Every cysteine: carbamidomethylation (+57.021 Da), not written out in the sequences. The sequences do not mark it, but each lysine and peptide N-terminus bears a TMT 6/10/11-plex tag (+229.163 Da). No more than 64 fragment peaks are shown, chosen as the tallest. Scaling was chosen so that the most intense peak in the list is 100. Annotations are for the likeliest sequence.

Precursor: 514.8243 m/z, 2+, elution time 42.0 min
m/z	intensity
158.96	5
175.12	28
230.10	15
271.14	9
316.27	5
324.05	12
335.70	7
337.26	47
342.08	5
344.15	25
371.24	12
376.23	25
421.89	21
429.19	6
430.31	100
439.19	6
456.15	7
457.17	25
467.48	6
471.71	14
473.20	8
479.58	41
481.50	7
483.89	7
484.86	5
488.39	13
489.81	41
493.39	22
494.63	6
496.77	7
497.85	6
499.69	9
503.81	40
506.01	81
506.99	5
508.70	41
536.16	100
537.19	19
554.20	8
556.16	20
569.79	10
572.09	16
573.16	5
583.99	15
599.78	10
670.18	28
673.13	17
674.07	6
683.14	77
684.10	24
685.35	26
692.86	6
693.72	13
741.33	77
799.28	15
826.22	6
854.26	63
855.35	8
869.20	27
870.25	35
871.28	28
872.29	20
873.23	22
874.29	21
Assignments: 175.12 [y1]; 473.20 [y4]; 685.35 [y6]; 344.15 [b1]; 457.17 [b2]; 556.16 [b3]; 670.18 [b4]; 741.33 [b5]; 342.08 [y3-NH3]; 456.15 [y4-NH3]; 439.19 [b2-H2O]; 316.27 [a1]; 429.19 [a2]; 506.01 [parent-H2O^2]
What it could be:
- NLVNALR [high, 99%]
PTMs: only the fixed ones
Formula: C42[13C]4H82N13[15N]O12
Calculated monoisotopic mass: 1027.6341 Da
Share of listed intensity explained: 24%
Bond coverage: 6 of 6
Source protein: Connector enhancer of kinase suppressor of ras 2 (Cnksr2, Q80YA9)
Taxon: Mus musculus
Measured neutral mass: 1027.634 Da
Order not shown by the fragments: none

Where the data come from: Organism of origin: Mus musculus. Protein digestion was performed with trypsin. Dissociation method: CID. Fragment m/z values are accurate only to about 0.5.